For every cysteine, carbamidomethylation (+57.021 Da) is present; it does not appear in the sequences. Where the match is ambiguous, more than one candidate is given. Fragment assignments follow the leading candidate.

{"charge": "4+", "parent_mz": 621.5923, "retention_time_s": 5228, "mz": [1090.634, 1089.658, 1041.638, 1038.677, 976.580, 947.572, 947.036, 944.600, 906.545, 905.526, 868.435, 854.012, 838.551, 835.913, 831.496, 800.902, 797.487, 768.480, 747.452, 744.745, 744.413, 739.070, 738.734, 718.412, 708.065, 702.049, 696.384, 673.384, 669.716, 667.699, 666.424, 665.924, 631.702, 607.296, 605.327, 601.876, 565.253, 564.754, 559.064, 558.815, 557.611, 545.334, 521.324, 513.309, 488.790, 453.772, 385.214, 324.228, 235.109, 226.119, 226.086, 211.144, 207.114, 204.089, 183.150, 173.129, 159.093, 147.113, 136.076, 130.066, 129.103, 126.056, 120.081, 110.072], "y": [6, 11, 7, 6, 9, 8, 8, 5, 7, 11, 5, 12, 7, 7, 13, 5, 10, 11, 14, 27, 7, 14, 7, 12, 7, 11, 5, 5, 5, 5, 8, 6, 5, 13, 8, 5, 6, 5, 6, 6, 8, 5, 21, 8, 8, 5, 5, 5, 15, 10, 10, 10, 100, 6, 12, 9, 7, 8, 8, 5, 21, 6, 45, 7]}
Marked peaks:
  147.113 y1
  513.309 y5
  768.480 y7
  905.526 y8
  976.580 y9
  488.790 y9++
  1089.658 y10
  545.334 y10++
  601.876 y11++
  665.924 y12++
  747.452 y13++
  854.012 y15++
  947.036 y16++
  631.702 y16+++
  669.716 y17+++
  235.109 b2
  129.103 y1-H2O
  207.114 a2
  110.072 imm(H)
  120.081 imm(F)
  136.076 imm(Y)
  159.093 imm(W)
  666.424 y12++ 13C
Candidates, best first: {"SFQNNWNVYKILAHVRPPTAK": "confident"}
Formula: C115H175N33O29; Calculated monoisotopic mass: 2482.3233 Da; Cleavages seen: 13 of 20; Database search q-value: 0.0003; Taxon: Pogona vitticeps; Observed mass: 2482.340 Da

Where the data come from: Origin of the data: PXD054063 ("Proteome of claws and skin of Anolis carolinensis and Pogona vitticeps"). Organisms in this study: Anolis carolinensis and Pogona vitticeps. The study tests whether genes linked to claws (hair keratin homologs and epidermal differentiation complex genes EDYM1 and EDCCs) are expressed as proteins in lizard claws. Claws or claw-bearing toes and skin of the green anole and bearded dragon were compared by shotgun proteomics. Sample details: material: back skin. Protease for the digest: trypsin. These are HCD spectra acquired on Orbitrap Exploris 480.